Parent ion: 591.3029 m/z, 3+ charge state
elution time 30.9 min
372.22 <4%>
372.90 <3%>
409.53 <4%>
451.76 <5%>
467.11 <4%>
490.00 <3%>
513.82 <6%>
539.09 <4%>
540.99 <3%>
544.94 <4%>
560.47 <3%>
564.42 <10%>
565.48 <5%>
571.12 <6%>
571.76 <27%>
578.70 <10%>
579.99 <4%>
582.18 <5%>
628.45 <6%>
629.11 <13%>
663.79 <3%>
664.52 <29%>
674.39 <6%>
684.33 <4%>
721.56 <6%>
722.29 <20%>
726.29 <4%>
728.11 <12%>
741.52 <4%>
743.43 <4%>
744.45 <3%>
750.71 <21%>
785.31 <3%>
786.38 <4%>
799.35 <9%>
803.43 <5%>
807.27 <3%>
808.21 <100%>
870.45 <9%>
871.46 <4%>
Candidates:
1. [Carbamidomethyl]-VRELEGEVENEQKR (uncertain)
2. VRELENEVENEQKR (outside chance)
3. VRELE[Carbamidomethyl]GEVENEQKR (outside chance)
4. VRE[Carbamidomethyl]LEGEVENEQKR (outside chance)
Observed mass: 1770.887 Da
Ion assignments for the first candidate:
372.22 <4%> (?)
372.90 <3%> (?)
409.53 <4%> (?)
451.76 <5%> (y7++)
467.11 <4%> (?)
490.00 <3%> (?)
513.82 <6%> (?)
539.09 <4%> (?)
540.99 <3%> (?)
544.94 <4%> (y9++)
560.47 <3%> (y4)
564.42 <10%> (?)
565.48 <5%> (?)
571.12 <6%> (?)
571.76 <27%> (?)
578.70 <10%> (?)
579.99 <4%> (?)
582.18 <5%> (?)
628.45 <6%> (?)
629.11 <13%> (?)
663.79 <3%> (?)
664.52 <29%> (?)
674.39 <6%> (y5)
684.33 <4%> (b5)
721.56 <6%> (?)
722.29 <20%> (?)
726.29 <4%> (?)
728.11 <12%> (?)
741.52 <4%> (b6)
743.43 <4%> (?)
744.45 <3%> (?)
750.71 <21%> (?)
785.31 <3%> (?)
786.38 <4%> (?)
799.35 <9%> (b13++ or y13-H2O++)
803.43 <5%> (y6)
807.27 <3%> (?)
808.21 <100%> (y13++)
870.45 <9%> (b7)
871.46 <4%> (b7 iso1)

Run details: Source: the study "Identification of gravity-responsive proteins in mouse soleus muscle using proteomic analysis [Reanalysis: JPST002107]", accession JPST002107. Sample source (organism): Mus musculus. Sample conditions: strain: C57BL/6J; material: soleus muscle; treatment: hypergravity. The enzyme used for digestion was trypsin. Recorded on LTQ Orbitrap Elite. Fragments were measured at unit resolution, so match them within 0.5 m/z.